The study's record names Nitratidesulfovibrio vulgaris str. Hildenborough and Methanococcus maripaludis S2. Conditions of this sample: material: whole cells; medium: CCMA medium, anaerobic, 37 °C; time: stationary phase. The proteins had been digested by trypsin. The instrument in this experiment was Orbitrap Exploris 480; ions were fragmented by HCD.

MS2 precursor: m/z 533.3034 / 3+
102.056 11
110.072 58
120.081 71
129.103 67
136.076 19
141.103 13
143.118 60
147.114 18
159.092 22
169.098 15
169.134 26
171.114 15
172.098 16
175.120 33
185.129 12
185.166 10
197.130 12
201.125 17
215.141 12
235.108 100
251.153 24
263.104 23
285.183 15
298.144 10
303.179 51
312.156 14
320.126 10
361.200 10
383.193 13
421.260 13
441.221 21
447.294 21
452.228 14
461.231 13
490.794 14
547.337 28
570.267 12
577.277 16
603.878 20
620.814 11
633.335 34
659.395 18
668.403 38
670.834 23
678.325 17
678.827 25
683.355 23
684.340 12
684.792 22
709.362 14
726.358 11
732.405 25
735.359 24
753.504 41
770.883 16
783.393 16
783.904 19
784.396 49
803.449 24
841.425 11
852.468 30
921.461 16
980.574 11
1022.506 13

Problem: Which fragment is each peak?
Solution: 147.114 (y1 +K); 447.294 (y4 +TAK); 980.574 (y8); 490.794 (y8^2); 547.337 (y9^2 +L); 603.878 (y10^2 +I); 668.403 (y11^2 +E); 263.104 (b2 +DF); 129.103 (y1-H2O); 659.395 (y11-H2O^2); 235.108 (a2); 102.056 (imm E); 120.081 (imm F); 136.076 (imm Y)

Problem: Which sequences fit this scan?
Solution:
* DFEILKEYLTAKK [very high]

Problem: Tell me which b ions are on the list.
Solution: b2.

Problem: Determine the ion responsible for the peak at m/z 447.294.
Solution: m/z 447.294: y4, the last 4 residues (TAKK), charge 1+.